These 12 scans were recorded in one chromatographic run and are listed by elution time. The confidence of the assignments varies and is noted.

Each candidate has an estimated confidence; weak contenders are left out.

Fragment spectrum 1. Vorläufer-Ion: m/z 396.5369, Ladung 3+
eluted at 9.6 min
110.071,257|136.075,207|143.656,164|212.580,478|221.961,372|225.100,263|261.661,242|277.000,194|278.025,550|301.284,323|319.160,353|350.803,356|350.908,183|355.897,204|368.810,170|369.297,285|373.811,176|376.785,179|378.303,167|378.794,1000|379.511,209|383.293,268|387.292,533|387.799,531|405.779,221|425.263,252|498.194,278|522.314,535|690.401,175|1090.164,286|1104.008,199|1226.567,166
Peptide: SHSGEPAPHIR (prob. 90%)
Fragment ions: [(110.071, "H immonium"), (225.100, "b2"), (261.661, "y4^2"), (425.263, "y3"), (498.194, "b5"), (522.314, "y4"), (690.401, "y6")]

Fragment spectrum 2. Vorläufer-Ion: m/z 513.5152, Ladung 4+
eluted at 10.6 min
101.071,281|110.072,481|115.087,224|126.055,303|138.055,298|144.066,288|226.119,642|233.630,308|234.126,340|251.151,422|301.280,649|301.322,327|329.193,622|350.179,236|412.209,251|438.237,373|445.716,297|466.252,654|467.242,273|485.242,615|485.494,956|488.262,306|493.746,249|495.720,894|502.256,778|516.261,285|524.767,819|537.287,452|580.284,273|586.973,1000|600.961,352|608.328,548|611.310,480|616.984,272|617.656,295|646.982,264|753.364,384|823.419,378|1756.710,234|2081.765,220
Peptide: LHRPQNQEPQSQAAHGPR (prob. 90%)
Fragment ions: [(101.071, "Q immonium"), (110.072, "H immonium"), (226.119, "internal PQ"), (233.630, "y4^2"), (251.151, "b2"), (329.193, "y3"), (350.179, "y10^3"), (412.209, "y8^2"), (466.252, "y4"), (467.242, "y9-H2O^2"), (485.242, "y17^4"), (485.494, "y17^4 M+1"), (493.746, "b8-NH3^2"), (502.256, "b8^2"), (516.261, "y10-NH3^2"), (524.767, "y10^2"), (537.287, "y5"), (580.284, "y11-H2O^2"), (600.961, "y16^3"), (608.328, "y6"), (823.419, "y8")]

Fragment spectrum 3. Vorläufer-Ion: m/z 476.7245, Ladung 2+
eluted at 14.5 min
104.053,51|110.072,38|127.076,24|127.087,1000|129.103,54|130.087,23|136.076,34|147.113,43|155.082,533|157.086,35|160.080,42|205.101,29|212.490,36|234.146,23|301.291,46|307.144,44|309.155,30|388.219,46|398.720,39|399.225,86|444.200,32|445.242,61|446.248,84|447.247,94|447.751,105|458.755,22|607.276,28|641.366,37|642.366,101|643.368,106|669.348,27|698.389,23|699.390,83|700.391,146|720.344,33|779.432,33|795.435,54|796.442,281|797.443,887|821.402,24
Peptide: MTLYHC(cam)K (prob. 90%)
Fragment ions: [(104.053, "M immonium"), (110.072, "H immonium"), (129.103, "y1-H2O"), (130.087, "y1-NH3"), (136.076, "Y immonium"), (147.113, "y1"), (205.101, "a2"), (307.144, "y2"), (444.200, "y3"), (607.276, "y4"), (720.344, "y5"), (821.402, "y6")]
Probably co-isolated: GPPGPVGPSGK, 2+, precursor 475.26. Ions: b2 155.082, b4 309.155, y4 388.219, y5 445.242, y7 641.366, y8 698.389, y9 795.435

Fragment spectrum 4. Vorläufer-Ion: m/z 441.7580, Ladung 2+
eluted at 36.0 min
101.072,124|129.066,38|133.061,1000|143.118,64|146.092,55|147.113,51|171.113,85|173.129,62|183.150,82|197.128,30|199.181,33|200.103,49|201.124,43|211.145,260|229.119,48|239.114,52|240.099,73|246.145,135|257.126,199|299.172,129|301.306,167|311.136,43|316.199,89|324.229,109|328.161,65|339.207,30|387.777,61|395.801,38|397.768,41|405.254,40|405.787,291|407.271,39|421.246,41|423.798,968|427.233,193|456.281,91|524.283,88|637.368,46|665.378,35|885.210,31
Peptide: VAQQPLIN (prob. 99%)
Fragment ions: [(101.072, "Q immonium"), (133.061, "y1"), (143.118, "a2"), (171.113, "b2"), (229.119, "y2-NH3"), (246.145, "y2"), (299.172, "b3"), (324.229, "internal PLI"), (328.161, "internal AQQ"), (427.233, "b4"), (456.281, "y4"), (524.283, "b5"), (637.368, "b6")]

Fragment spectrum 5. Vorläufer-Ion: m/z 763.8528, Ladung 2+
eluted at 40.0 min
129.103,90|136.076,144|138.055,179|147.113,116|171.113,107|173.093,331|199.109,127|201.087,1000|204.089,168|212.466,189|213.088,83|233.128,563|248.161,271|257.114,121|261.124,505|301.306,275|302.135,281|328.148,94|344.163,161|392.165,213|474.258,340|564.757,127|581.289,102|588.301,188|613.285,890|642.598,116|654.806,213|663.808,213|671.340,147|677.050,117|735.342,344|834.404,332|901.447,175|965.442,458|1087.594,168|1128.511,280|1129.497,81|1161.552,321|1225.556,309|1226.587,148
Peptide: AETPYMVM(ox)NPETK (prob. 99%)
Fragment ions: [(129.103, "y1-H2O"), (136.076, "Y immonium"), (147.113, "y1"), (171.113, "internal TP-CO"), (173.093, "a2"), (199.109, "internal TP"), (201.087, "b2"), (233.128, "internal PY-CO"), (248.161, "y2"), (261.124, "internal PY"), (302.135, "b3"), (392.165, "internal PYM"), (474.258, "y4"), (564.757, "y9^2"), (581.289, "y10-CH4SO^2"), (588.301, "y5"), (613.285, "y10^2"), (654.806, "y11-H2O^2"), (663.808, "y11^2"), (671.340, "y6-CH4SO"), (735.342, "y6"), (834.404, "y7"), (901.447, "y8-CH4SO"), (965.442, "y8"), (1128.511, "y9"), (1225.556, "y10")]

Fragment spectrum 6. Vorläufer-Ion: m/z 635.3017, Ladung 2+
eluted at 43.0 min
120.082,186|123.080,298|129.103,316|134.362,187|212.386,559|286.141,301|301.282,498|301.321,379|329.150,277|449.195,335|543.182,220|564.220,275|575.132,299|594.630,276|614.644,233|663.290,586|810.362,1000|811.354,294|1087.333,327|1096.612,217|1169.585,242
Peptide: SSATLFVDC(cam)NR (prob. 90%)
Fragment ions: [(120.082, "F immonium"), (329.150, "b4-H2O"), (449.195, "y3"), (564.220, "y4"), (663.290, "y5"), (810.362, "y6")]

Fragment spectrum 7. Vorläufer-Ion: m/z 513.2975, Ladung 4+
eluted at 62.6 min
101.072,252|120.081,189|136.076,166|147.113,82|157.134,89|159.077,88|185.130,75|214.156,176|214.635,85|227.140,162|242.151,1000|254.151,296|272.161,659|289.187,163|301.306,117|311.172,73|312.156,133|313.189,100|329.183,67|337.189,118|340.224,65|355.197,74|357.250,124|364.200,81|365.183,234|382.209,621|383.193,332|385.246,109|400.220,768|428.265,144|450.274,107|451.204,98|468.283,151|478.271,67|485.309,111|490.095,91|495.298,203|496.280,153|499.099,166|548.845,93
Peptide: HQGQYQLVVSLRPGQLVK (prob. 60%)
Fragment ions: [(101.072, "Q immonium"), (136.076, "Y immonium"), (147.113, "y1"), (451.204, "b4"), (548.845, "y10^2")]

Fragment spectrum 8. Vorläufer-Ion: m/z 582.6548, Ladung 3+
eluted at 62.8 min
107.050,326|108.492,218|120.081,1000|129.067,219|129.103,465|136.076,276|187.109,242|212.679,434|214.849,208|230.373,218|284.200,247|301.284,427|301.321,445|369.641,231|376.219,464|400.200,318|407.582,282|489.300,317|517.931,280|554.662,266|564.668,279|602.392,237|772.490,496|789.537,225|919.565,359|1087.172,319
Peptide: KHTNC(cam)SVFGLLLTQK (prob. 90%)
Fragment ions: [(120.081, "F immonium"), (129.103, "y1-H2O"), (376.219, "y3"), (489.300, "y4"), (602.392, "y5"), (772.490, "y7"), (919.565, "y8")]

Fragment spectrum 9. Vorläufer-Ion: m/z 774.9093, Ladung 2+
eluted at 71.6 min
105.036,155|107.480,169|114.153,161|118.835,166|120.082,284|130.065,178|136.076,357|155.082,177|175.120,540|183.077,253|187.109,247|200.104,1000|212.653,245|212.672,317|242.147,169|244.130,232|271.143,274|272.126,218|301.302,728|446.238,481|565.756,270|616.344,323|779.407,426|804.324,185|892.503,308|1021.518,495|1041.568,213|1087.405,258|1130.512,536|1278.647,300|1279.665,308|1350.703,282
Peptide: AQASGIELYAVGVDR (prob. 99%)
Fragment ions: [(136.076, "Y immonium"), (175.120, "y1"), (183.077, "b2-NH3"), (200.104, "b2"), (271.143, "b3"), (272.126, "internal GVD"), (446.238, "y4"), (616.344, "y6"), (779.407, "y7")]

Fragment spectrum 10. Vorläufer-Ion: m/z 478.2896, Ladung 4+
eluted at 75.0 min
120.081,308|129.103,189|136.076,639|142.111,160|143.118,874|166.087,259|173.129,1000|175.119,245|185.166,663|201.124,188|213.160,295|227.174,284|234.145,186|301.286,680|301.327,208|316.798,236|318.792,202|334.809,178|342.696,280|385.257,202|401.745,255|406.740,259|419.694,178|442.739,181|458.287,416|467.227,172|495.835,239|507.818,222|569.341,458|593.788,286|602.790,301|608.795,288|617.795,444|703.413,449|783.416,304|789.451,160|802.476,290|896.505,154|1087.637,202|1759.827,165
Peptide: GLQHLYALVLVNNKISK (prob. 90%)
Fragment ions: [(129.103, "y1-H2O"), (136.076, "Y immonium"), (143.118, "a2"), (234.145, "y2"), (401.745, "y7^2"), (458.287, "y8^2"), (507.818, "y9^2"), (703.413, "y6"), (783.416, "b7"), (802.476, "y7"), (896.505, "b8")]

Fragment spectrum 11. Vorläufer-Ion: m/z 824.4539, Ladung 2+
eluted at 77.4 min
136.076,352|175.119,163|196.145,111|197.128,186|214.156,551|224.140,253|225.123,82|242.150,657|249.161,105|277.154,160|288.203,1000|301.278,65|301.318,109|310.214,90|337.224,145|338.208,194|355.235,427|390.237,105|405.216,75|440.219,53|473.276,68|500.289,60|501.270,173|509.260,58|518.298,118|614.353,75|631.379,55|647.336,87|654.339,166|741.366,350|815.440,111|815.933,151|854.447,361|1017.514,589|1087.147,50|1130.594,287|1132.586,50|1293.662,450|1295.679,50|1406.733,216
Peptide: QLIYLYLSHNDIR (prob. 99%)
Fragment ions: [(136.076, "Y immonium"), (175.119, "y1"), (214.156, "a2"), (224.140, "b2-H2O"), (225.123, "b2-NH3"), (242.150, "b2"), (249.161, "internal IY-CO"), (277.154, "internal IY"), (288.203, "y2"), (337.224, "b3-H2O"), (338.208, "b3-NH3"), (355.235, "b3"), (390.237, "internal LIY"), (440.219, "internal YLY"), (500.289, "b4-H2O"), (501.270, "b4-NH3"), (509.260, "y8^2"), (518.298, "b4"), (614.353, "b5-NH3"), (631.379, "b5"), (647.336, "y10^2"), (654.339, "y5"), (741.366, "y6"), (815.440, "p-H2O^2"), (815.933, "p-NH3^2"), (854.447, "y7"), (1017.514, "y8"), (1130.594, "y9"), (1293.662, "y10"), (1406.733, "y11")]

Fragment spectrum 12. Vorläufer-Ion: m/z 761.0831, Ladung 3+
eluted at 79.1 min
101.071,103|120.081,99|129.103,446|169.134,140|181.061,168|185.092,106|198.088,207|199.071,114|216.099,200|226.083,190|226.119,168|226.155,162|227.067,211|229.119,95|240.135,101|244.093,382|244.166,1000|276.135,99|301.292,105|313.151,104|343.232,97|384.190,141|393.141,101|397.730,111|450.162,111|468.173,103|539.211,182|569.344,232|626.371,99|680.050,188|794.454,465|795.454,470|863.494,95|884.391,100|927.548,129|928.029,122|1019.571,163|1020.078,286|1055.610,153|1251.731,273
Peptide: QDPSGAAFQKPVGADVSLGLVPK (prob. 90%)
Fragment ions: [(101.071, "a1"), (120.081, "F immonium"), (129.103, "y1-H2O"), (185.092, "internal PS"), (216.099, "a2"), (226.083, "b2-H2O"), (226.155, "y2-H2O"), (227.067, "b2-NH3"), (244.093, "b2"), (244.166, "y2"), (276.135, "internal FQ"), (313.151, "a3"), (343.232, "y3"), (384.190, "internal PSGAA"), (468.173, "b5-NH3"), (539.211, "b6-NH3"), (626.371, "y13^2"), (680.050, "y21^3"), (863.494, "y17^2"), (884.391, "b9-H2O"), (927.548, "y9"), (1019.571, "y21^2"), (1020.078, "y21^2 M+1"), (1055.610, "y11"), (1251.731, "y13")]

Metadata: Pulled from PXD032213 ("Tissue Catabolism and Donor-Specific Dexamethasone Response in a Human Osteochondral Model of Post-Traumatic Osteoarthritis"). Biological source: Homo sapiens. Recorded for this sample: material: articular cartilage; clinical group: normal (Collins grade 0-1); treatment: no treatment; time: 21 days culture; medium: low-glucose phenol red-free DMEM. Digested with trypsin. MS instrument: Q Exactive HF-X | fragmentation: HCD.